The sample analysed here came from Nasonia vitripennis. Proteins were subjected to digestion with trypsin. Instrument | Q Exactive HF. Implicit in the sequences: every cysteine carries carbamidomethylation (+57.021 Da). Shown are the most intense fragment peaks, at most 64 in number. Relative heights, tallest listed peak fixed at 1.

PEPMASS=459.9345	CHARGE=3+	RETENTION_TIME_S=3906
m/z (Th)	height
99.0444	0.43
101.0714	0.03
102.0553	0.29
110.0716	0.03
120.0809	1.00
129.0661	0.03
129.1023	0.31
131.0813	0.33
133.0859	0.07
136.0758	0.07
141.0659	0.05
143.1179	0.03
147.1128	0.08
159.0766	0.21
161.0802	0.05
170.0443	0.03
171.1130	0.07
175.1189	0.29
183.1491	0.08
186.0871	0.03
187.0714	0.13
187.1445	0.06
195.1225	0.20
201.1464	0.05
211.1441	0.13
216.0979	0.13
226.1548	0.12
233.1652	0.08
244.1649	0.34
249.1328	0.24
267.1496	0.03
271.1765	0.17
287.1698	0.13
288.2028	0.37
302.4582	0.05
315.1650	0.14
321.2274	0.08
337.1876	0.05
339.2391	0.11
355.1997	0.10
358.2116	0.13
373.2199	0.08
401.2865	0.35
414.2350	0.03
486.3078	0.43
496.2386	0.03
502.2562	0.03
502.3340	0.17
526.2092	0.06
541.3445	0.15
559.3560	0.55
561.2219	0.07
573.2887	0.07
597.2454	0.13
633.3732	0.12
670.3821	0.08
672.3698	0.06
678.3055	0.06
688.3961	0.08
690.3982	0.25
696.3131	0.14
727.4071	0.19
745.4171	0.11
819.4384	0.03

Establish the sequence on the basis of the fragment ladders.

Charge 3+ and m/z 459.9345 put the neutral mass of the precursor at 1376.782 Da.

The y-ion series, read from the C-terminus, with a start of 19.018 (water plus a proton):
y1 175.1189: +156.1011 = R
y2 288.2028: +113.0839 = L/I
y3 401.2865: +113.0837 = L/I
y4 502.3340: +101.0475 = T
y5 559.3560: +57.0220 = G
y6 688.3961: +129.0401 = E
y7 745.4171: +57.0210 = G
Taking the last y ion from MH+ leaves 632.37 = a stretch of undetermined residues

b series, read from the N-terminus, starting from a proton (1.007):
b2 226.1548: +225.1475 = maybe K + P; order not shown
b3 339.2391: +113.0843 = L/I
b4 486.3078: +147.0687 = F
b5 633.3732: +147.0654 = F
b6 690.3982: +57.0250 = G
b7 819.4384: +129.0402 = E

These steps get as far as [gap 225.1475]LFFGEGTLLR, leaving the gaps open. L is written for L/I.

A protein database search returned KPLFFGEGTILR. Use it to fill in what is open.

KP accounts for the 225.1475 gap (calc. 225.148).
Total: 1376.782 Da calculated, 1376.782 Da from the precursor.

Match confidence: firm
Assigned peaks: 120.0809 is imm(F), 559.3560 is y5, 486.3078 is b4, 288.2028 is y2, 401.2865 is y3, 131.0813 is int(GT-CO), 102.0553 is imm(E), 175.1189 is y1, 690.3982 is b6, 159.0766 is int(GT), 727.4071 is y7-H2O, 271.1765 is y2-NH3, 502.3340 is y4, 541.3445 is y5-H2O, 358.2116 is int(PLF), 187.0714 is int(GE), 211.1441 is int(PL), 226.1548 is b2, 633.3732 is b5, 745.4171 is y7, 339.2391 is b3, 670.3821 is y6-H2O, 321.2274 is b3-H2O, 688.3961 is y6, 183.1491 is int(PL-CO), 141.0659 is int(GT-H2O), 201.1464 is y3(2+), 337.1876 is b6-NH3(2+), 819.4384 is b7